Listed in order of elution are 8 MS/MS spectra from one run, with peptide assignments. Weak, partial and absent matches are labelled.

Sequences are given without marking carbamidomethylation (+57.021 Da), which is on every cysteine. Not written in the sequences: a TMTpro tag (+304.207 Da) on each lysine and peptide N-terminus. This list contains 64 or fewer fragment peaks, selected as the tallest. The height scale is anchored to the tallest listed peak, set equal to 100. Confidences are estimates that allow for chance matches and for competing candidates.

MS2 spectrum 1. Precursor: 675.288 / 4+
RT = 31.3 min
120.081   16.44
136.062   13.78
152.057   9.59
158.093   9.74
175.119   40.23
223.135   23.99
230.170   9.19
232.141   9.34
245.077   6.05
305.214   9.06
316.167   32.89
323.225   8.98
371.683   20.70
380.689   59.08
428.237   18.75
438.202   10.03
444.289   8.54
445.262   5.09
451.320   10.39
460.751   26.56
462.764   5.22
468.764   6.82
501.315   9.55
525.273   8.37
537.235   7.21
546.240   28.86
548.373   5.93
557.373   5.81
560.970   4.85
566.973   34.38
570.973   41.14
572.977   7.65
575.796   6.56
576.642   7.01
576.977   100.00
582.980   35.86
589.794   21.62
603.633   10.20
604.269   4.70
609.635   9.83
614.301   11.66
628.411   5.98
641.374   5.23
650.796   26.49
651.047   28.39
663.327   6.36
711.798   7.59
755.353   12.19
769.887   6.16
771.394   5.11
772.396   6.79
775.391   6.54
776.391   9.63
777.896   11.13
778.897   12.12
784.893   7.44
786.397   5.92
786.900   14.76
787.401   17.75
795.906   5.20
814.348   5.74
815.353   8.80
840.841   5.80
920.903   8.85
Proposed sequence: RIACDEEFS[Phospho]DSEDEGEGGRR, fairly confident; RIACDEEFSDS[Phospho]EDEGEGGRR, doubtful
Same sequence; the site is what is uncertain.
Identified fragments (best match):
120.081   16.44 imm F
136.062   13.78 none
152.057   9.59 none
158.093   9.74 y1-NH3+
175.119   40.23 y1+
223.135   23.99 y4++
230.170   9.19 none
232.141   9.34 none
245.077   6.05 internal-DE
305.214   9.06 intact tag
316.167   32.89 y6++
323.225   8.98 b3++
371.683   20.70 y7-H2O++
380.689   59.08 y7++
428.237   18.75 y4-NH3+
438.202   10.03 y8++
444.289   8.54 none
445.262   5.09 y4+
451.320   10.39 none
460.751   26.56 b5++
462.764   5.22 none
468.764   6.82 none
501.315   9.55 none
525.273   8.37 b6++
537.235   7.21 y10-H2O++
546.240   28.86 y10++
548.373   5.93 none
557.373   5.81 b2-NH3+
560.970   4.85 none
566.973   34.38 none
570.973   41.14 none
572.977   7.65 none
575.796   6.56 none
576.642   7.01 none
576.977   100.00 none
582.980   35.86 none
589.794   21.62 b7++
603.633   10.20 none
604.269   4.70 none
609.635   9.83 none
614.301   11.66 y6-NH3+
628.411   5.98 b3-NH3+
641.374   5.23 none
650.796   26.49 precursor-H3PO4++++
651.047   28.39 precursor-H3PO4++++ M+1
663.327   6.36 b8++
711.798   7.59 y13-H3PO4++
755.353   12.19 b10-H3PO4++
769.887   6.16 none
771.394   5.11 none
772.396   6.79 none
775.391   6.54 none
776.391   9.63 none
777.896   11.13 none
778.897   12.12 none
784.893   7.44 none
786.397   5.92 none
786.900   14.76 none
787.401   17.75 none
795.906   5.20 none
814.348   5.74 none
815.353   8.80 none
840.841   5.80 y15-H3PO4++
920.903   8.85 b13-H3PO4++

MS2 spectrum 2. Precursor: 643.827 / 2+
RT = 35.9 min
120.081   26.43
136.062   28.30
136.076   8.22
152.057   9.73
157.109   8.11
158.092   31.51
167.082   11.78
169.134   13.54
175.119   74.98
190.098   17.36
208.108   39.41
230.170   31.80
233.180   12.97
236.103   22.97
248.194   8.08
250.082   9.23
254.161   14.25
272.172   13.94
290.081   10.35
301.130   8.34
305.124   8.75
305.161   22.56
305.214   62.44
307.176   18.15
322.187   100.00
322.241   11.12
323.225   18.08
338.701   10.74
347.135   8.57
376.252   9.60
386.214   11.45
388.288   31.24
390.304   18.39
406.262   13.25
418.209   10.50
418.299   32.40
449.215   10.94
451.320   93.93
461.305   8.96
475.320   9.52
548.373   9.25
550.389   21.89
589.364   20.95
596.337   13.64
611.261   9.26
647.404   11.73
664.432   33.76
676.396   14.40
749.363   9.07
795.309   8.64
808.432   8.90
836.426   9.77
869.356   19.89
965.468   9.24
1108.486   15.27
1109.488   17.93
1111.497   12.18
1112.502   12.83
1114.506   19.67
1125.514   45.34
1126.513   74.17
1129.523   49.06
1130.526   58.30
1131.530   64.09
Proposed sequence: LGNSCEFR, confident
Identified fragments:
120.081   26.43 imm F
136.062   28.30 none
136.076   8.22 none
152.057   9.73 none
157.109   8.11 y1-H2O+
158.092   31.51 y1-NH3+
167.082   11.78 none
169.134   13.54 none
175.119   74.98 y1+
190.098   17.36 none
208.108   39.41 none
230.170   31.80 none
233.180   12.97 none
236.103   22.97 none
248.194   8.08 none
250.082   9.23 none
254.161   14.25 none
272.172   13.94 none
290.081   10.35 none
301.130   8.34 none
305.124   8.75 none
305.161   22.56 y2-NH3+
305.214   62.44 intact tag
307.176   18.15 none
322.187   100.00 y2+
322.241   11.12 none
323.225   18.08 none
338.701   10.74 none
347.135   8.57 none
376.252   9.60 none
386.214   11.45 none
388.288   31.24 none
390.304   18.39 a1+
406.262   13.25 none
418.209   10.50 none
418.299   32.40 b1+
449.215   10.94 none
451.320   93.93 none
461.305   8.96 none
475.320   9.52 b2+
548.373   9.25 none
550.389   21.89 none
589.364   20.95 b3+
596.337   13.64 none
611.261   9.26 y4+
647.404   11.73 none
664.432   33.76 none
676.396   14.40 b4+
749.363   9.07 none
795.309   8.64 y6-NH3+
808.432   8.90 a5+
836.426   9.77 b5+
869.356   19.89 y7+
965.468   9.24 b6+
1108.486   15.27 none
1109.488   17.93 none
1111.497   12.18 none
1112.502   12.83 none
1114.506   19.67 none
1125.514   45.34 none
1126.513   74.17 none
1129.523   49.06 none
1130.526   58.30 none
1131.530   64.09 none

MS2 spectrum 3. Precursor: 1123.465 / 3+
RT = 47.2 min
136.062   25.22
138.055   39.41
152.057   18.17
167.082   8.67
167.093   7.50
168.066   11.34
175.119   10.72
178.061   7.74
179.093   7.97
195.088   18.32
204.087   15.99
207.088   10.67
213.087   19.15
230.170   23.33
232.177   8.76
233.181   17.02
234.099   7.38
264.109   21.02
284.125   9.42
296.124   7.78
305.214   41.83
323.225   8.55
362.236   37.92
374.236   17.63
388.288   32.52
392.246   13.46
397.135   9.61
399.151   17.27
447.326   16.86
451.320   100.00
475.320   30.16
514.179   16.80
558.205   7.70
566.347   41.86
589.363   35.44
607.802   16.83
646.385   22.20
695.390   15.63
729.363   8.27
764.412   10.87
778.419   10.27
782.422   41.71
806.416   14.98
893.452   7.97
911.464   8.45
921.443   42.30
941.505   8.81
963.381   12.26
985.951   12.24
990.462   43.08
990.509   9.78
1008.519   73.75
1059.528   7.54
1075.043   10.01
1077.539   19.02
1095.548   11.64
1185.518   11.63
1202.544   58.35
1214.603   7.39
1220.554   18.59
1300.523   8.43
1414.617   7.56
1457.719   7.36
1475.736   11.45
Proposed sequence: GLNGCDS[Phospho]PDPDADDSVGHS[Phospho]PESEDK, confident
Identified fragments:
136.062   25.22 none
138.055   39.41 none
152.057   18.17 none
167.082   8.67 none
167.093   7.50 internal-GH-CO
168.066   11.34 none
175.119   10.72 none
178.061   7.74 none
179.093   7.97 none
195.088   18.32 internal-GH
204.087   15.99 none
207.088   10.67 none
213.087   19.15 internal-PD
230.170   23.33 none
232.177   8.76 none
233.181   17.02 none
234.099   7.38 none
264.109   21.02 none
284.125   9.42 internal-PDA
296.124   7.78 none
305.214   41.83 intact tag
323.225   8.55 none
362.236   37.92 b1+
374.236   17.63 none
388.288   32.52 none
392.246   13.46 none
397.135   9.61 none
399.151   17.27 internal-DPDA
447.326   16.86 a2+
451.320   100.00 y1+
475.320   30.16 b2+
514.179   16.80 internal-PDADD
558.205   7.70 internal-PESED
566.347   41.86 y2+
589.363   35.44 b3+
607.802   16.83 y8-H3PO4++
646.385   22.20 b4+
695.390   15.63 y3+
729.363   8.27 y11-H3PO4++
764.412   10.87 y4-H2O+
778.419   10.27 a5+
782.422   41.71 y4+
806.416   14.98 b5+
893.452   7.97 y5-H2O+
911.464   8.45 y5+
921.443   42.30 b6+
941.505   8.81 none
963.381   12.26 none
985.951   12.24 y16-H3PO4++
990.462   43.08 b7-H3PO4+
990.509   9.78 y6-H2O+
1008.519   73.75 y6+
1059.528   7.54 none
1075.043   10.01 none
1077.539   19.02 y7-H3PO4+
1095.548   11.64 none
1185.518   11.63 none
1202.544   58.35 b9-H3PO4+
1214.603   7.39 y8-H3PO4+
1220.554   18.59 none
1300.523   8.43 b9+
1414.617   7.56 b11-H3PO4+
1457.719   7.36 y11-H3PO4+
1475.736   11.45 none

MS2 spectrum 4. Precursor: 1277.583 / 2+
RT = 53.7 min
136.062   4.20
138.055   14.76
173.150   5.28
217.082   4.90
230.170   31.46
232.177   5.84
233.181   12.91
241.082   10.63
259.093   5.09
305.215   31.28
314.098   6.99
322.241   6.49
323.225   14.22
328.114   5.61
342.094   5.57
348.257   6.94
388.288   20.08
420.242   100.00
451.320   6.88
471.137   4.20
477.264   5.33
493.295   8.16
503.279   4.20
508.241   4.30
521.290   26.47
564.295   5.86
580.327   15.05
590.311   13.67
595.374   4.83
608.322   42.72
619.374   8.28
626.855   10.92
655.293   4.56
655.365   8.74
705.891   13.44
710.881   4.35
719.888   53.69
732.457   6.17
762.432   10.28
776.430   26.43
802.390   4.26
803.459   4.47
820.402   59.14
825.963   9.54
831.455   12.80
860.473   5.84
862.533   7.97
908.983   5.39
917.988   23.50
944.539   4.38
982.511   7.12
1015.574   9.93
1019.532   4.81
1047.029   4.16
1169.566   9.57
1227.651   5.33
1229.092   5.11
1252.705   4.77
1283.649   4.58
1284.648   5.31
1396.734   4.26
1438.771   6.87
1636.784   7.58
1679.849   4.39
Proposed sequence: DTSPDKGELVS[Phospho]DEEEDT, confident
Identified fragments:
136.062   4.20 none
138.055   14.76 none
173.150   5.28 none
217.082   4.90 y2-H2O+
230.170   31.46 none
232.177   5.84 none
233.181   12.91 none
241.082   10.63 internal-EE-H2O
259.093   5.09 internal-EE
305.215   31.28 intact tag
314.098   6.99 none
322.241   6.49 none
323.225   14.22 none
328.114   5.61 none
342.094   5.57 none
348.257   6.94 none
388.288   20.08 none
420.242   100.00 b1+
451.320   6.88 none
471.137   4.20 none
477.264   5.33 none
493.295   8.16 a2+
503.279   4.20 b2-H2O+
508.241   4.30 none
521.290   26.47 b2+
564.295   5.86 none
580.327   15.05 a3+
590.311   13.67 b3-H2O+
595.374   4.83 none
608.322   42.72 b3+
619.374   8.28 internal-KGE
626.855   10.92 none
655.293   4.56 none
655.365   8.74 none
705.891   13.44 none
710.881   4.35 b8-H2O++
719.888   53.69 b8++
732.457   6.17 internal-KGEL
762.432   10.28 none
776.430   26.43 b9++
802.390   4.26 b5-H2O+
803.459   4.47 none
820.402   59.14 b5+
825.963   9.54 b10++
831.455   12.80 internal-PDKGE
860.473   5.84 b11-H3PO4++
862.533   7.97 none
908.983   5.39 none
917.988   23.50 b12-H3PO4++
944.539   4.38 internal-PDKGEL
982.511   7.12 b13-H3PO4++
1015.574   9.93 none
1019.532   4.81 none
1047.029   4.16 b14-H3PO4++
1169.566   9.57 none
1227.651   5.33 none
1229.092   5.11 none
1252.705   4.77 b6+
1283.649   4.58 none
1284.648   5.31 none
1396.734   4.26 none
1438.771   6.87 b8+
1636.784   7.58 y12-H3PO4+
1679.849   4.39 none

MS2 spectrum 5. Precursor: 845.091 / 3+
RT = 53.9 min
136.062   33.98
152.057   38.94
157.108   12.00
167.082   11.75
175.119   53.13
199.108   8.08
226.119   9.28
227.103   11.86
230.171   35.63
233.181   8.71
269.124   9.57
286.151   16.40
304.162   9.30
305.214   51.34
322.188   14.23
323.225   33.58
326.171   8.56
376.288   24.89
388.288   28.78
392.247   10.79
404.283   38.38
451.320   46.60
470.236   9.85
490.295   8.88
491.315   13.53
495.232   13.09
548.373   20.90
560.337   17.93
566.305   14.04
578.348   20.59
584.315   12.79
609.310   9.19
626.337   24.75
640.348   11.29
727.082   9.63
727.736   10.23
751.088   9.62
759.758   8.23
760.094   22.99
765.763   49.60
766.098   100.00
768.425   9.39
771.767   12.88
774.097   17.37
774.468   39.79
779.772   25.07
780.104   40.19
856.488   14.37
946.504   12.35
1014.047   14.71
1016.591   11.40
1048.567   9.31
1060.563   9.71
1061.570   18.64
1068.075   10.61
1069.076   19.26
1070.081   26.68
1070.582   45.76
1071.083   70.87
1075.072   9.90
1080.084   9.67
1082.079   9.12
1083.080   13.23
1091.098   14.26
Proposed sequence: VSSPVLETVQQRT[Phospho]PS[Phospho]RER, leaning; VSSPVLET[Phospho]VQQRTPS[Phospho]RER, doubtful
Same sequence; the site is what is uncertain.
Identified fragments (best match):
136.062   33.98 none
152.057   38.94 none
157.108   12.00 y1-H2O+
167.082   11.75 none
175.119   53.13 y1+
199.108   8.08 none
226.119   9.28 none
227.103   11.86 none
230.171   35.63 none
233.181   8.71 none
269.124   9.57 none
286.151   16.40 y2-H2O+
304.162   9.30 y2+
305.214   51.34 intact tag
322.188   14.23 none
323.225   33.58 none
326.171   8.56 none
376.288   24.89 a1+
388.288   28.78 none
392.247   10.79 none
404.283   38.38 b1+
451.320   46.60 none
470.236   9.85 none
490.295   8.88 none
491.315   13.53 b2+
495.232   13.09 none
548.373   20.90 none
560.337   17.93 b3-H2O+
566.305   14.04 none
578.348   20.59 b3+
584.315   12.79 none
609.310   9.19 none
626.337   24.75 y5-H3PO4+
640.348   11.29 none
727.082   9.63 none
727.736   10.23 none
751.088   9.62 none
759.758   8.23 none
760.094   22.99 none
765.763   49.60 none
766.098   100.00 none
768.425   9.39 none
771.767   12.88 none
774.097   17.37 none
774.468   39.79 b5+
779.772   25.07 none
780.104   40.19 none
856.488   14.37 b13-H3PO4++
946.504   12.35 none
1014.047   14.71 none
1016.591   11.40 b7+
1048.567   9.31 none
1060.563   9.71 none
1061.570   18.64 none
1068.075   10.61 none
1069.076   19.26 none
1070.081   26.68 none
1070.582   45.76 none
1071.083   70.87 none
1075.072   9.90 none
1080.084   9.67 none
1082.079   9.12 none
1083.080   13.23 none
1091.098   14.26 none

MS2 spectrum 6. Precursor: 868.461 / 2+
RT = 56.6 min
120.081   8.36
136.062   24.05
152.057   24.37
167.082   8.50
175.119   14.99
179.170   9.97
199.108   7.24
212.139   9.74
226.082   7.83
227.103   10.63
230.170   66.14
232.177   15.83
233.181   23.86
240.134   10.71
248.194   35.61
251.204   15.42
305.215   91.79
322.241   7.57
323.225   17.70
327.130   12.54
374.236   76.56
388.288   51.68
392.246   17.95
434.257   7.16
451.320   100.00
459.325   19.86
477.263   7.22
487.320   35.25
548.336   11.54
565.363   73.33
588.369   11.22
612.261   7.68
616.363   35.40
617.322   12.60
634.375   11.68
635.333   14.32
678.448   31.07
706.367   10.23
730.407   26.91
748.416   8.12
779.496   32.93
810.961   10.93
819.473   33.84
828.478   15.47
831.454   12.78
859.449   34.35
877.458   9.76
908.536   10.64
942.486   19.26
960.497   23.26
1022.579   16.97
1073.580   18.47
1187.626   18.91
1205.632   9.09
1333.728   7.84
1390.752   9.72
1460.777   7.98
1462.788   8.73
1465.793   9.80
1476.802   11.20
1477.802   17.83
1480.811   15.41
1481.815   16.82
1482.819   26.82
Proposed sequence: S[Phospho]LENETLNK, confident
Identified fragments:
120.081   8.36 none
136.062   24.05 none
152.057   24.37 none
167.082   8.50 none
175.119   14.99 none
179.170   9.97 none
199.108   7.24 none
212.139   9.74 none
226.082   7.83 none
227.103   10.63 none
230.170   66.14 none
232.177   15.83 none
233.181   23.86 none
240.134   10.71 none
248.194   35.61 none
251.204   15.42 none
305.215   91.79 intact tag
322.241   7.57 none
323.225   17.70 none
327.130   12.54 none
374.236   76.56 none
388.288   51.68 none
392.246   17.95 none
434.257   7.16 none
451.320   100.00 y1+
459.325   19.86 none
477.263   7.22 none
487.320   35.25 b2-H3PO4+
548.336   11.54 y2-NH3+
565.363   73.33 y2+
588.369   11.22 none
612.261   7.68 none
616.363   35.40 b3-H3PO4+
617.322   12.60 none
634.375   11.68 none
635.333   14.32 none
678.448   31.07 y3+
706.367   10.23 none
730.407   26.91 b4-H3PO4+
748.416   8.12 none
779.496   32.93 y4+
810.961   10.93 none
819.473   33.84 precursor-H3PO4++
828.478   15.47 none
831.454   12.78 none
859.449   34.35 precursor-H2O++
877.458   9.76 none
908.536   10.64 y5+
942.486   19.26 none
960.497   23.26 b6-H3PO4+
1022.579   16.97 y6+
1073.580   18.47 b7-H3PO4+
1187.626   18.91 b8-H3PO4+
1205.632   9.09 none
1333.728   7.84 none
1390.752   9.72 none
1460.777   7.98 none
1462.788   8.73 none
1465.793   9.80 none
1476.802   11.20 none
1477.802   17.83 none
1480.811   15.41 none
1481.815   16.82 none
1482.819   26.82 none

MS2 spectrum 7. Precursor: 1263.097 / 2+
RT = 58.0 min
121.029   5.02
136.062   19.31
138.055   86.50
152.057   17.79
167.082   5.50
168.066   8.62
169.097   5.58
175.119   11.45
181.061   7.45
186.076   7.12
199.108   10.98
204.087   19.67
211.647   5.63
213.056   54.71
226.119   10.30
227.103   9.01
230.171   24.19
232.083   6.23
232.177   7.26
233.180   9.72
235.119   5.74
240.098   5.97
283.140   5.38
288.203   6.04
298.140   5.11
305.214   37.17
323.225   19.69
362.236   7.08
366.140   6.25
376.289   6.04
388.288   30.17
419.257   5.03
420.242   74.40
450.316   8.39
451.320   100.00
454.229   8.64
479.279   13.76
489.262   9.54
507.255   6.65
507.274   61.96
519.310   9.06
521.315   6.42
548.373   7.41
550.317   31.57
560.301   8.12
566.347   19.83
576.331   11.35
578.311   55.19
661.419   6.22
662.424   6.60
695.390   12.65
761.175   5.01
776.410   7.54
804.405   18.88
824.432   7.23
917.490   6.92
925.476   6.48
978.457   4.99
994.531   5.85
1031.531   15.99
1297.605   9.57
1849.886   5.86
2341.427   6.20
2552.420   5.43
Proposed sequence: DSAPELNVSS[Phospho]SETEEDK, tentative; DSAPELNVSSS[Phospho]ETEEDK, doubtful; DSAPELNVS[Phospho]SSETEEDK, doubtful
Same sequence; the site is what is uncertain.
Identified fragments (best match):
121.029   5.02 none
136.062   19.31 none
138.055   86.50 none
152.057   17.79 none
167.082   5.50 none
168.066   8.62 none
169.097   5.58 internal-AP
175.119   11.45 none
181.061   7.45 none
186.076   7.12 none
199.108   10.98 internal-PE-CO
204.087   19.67 none
211.647   5.63 none
213.056   54.71 none
226.119   10.30 none
227.103   9.01 internal-PE
230.171   24.19 none
232.083   6.23 none
232.177   7.26 none
233.180   9.72 none
235.119   5.74 none
240.098   5.97 none
283.140   5.38 none
288.203   6.04 none
298.140   5.11 internal-APE
305.214   37.17 intact tag
323.225   19.69 none
362.236   7.08 none
366.140   6.25 none
376.289   6.04 none
388.288   30.17 none
419.257   5.03 none
420.242   74.40 b1+
450.316   8.39 none
451.320   100.00 y1+
454.229   8.64 internal-PELN
479.279   13.76 a2+
489.262   9.54 b2-H2O+
507.255   6.65 none
507.274   61.96 b2+
519.310   9.06 none
521.315   6.42 none
548.373   7.41 none
550.317   31.57 a3+
560.301   8.12 b3-H2O+
566.347   19.83 y2+
576.331   11.35 none
578.311   55.19 b3+
661.419   6.22 none
662.424   6.60 none
695.390   12.65 y3+
761.175   5.01 none
776.410   7.54 a5+
804.405   18.88 b5+
824.432   7.23 y4+
917.490   6.92 b6+
925.476   6.48 y5+
978.457   4.99 none
994.531   5.85 none
1031.531   15.99 b7+
1297.605   9.57 y9-H3PO4+
1849.886   5.86 y14-H3PO4+
2341.427   6.20 none
2552.420   5.43 none

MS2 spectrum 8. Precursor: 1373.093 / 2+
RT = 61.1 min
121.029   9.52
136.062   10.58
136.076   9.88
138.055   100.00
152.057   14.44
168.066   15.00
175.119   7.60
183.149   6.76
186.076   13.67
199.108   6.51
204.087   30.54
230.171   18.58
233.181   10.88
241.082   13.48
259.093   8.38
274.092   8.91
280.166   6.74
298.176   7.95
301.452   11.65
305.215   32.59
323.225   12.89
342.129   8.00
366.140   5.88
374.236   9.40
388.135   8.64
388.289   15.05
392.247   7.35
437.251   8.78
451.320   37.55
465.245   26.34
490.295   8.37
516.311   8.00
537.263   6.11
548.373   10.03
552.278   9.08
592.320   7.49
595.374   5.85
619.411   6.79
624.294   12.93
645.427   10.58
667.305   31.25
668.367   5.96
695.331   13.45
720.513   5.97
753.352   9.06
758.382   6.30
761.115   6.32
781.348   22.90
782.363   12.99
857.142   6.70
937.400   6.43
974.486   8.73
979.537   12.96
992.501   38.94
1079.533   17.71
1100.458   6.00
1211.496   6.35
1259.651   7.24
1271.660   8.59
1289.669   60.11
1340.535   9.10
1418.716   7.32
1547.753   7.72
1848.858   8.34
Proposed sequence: CSDNS[Phospho]SYEEPLSPISASSSTSR, tentative; CSDNSS[Phospho]YEEPLSPISASSSTSR, tentative
Same sequence; the site is what is uncertain.
Identified fragments (best match):
121.029   9.52 none
136.062   10.58 none
136.076   9.88 imm Y
138.055   100.00 none
152.057   14.44 none
168.066   15.00 none
175.119   7.60 y1+
183.149   6.76 none
186.076   13.67 none
199.108   6.51 none
204.087   30.54 none
230.171   18.58 none
233.181   10.88 none
241.082   13.48 none
259.093   8.38 none
274.092   8.91 none
280.166   6.74 internal-PLS-H2O
298.176   7.95 internal-PLS
301.452   11.65 none
305.215   32.59 intact tag
323.225   12.89 none
342.129   8.00 none
366.140   5.88 none
374.236   9.40 none
388.135   8.64 none
388.289   15.05 none
392.247   7.35 none
437.251   8.78 a1+
451.320   37.55 none
465.245   26.34 b1+
490.295   8.37 none
516.311   8.00 none
537.263   6.11 y5+
548.373   10.03 none
552.278   9.08 b2+
592.320   7.49 none
595.374   5.85 none
619.411   6.79 none
624.294   12.93 y6+
645.427   10.58 none
667.305   31.25 b3+
668.367   5.96 none
695.331   13.45 y7+
720.513   5.97 none
753.352   9.06 a4+
758.382   6.30 none
761.115   6.32 none
781.348   22.90 b4+
782.363   12.99 y8+
857.142   6.70 none
937.400   6.43 b6-H3PO4+
974.486   8.73 y10-H2O+
979.537   12.96 none
992.501   38.94 y10+
1079.533   17.71 y11+
1100.458   6.00 b7-H3PO4+
1211.496   6.35 none
1259.651   7.24 none
1271.660   8.59 y13-H2O+
1289.669   60.11 y13+
1340.535   9.10 none
1418.716   7.32 y14+
1547.753   7.72 y15+
1848.858   8.34 none

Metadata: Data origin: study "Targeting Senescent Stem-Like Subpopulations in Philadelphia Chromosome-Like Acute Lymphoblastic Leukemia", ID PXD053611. The specimen is from Mus musculus. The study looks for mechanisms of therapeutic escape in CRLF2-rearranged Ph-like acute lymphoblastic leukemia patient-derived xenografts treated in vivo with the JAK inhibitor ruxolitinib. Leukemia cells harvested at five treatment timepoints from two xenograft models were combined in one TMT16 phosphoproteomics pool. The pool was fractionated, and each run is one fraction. Sample details: run type: fraction series; material: leukemia cells from xenograft; health: CRLF2-rearranged Ph-like B-cell acute lymphoblastic leukemia; treatment: ruxolitinib in vivo; extract: TiO2 phosphopeptide enrichment; mixed channels: ruxolitinib 0, 3, 7, 28, 56 days in two xenograft models; fraction: 7. Proteins were proteolysed with trypsin. Run on Q Exactive HF, fragmented with HCD.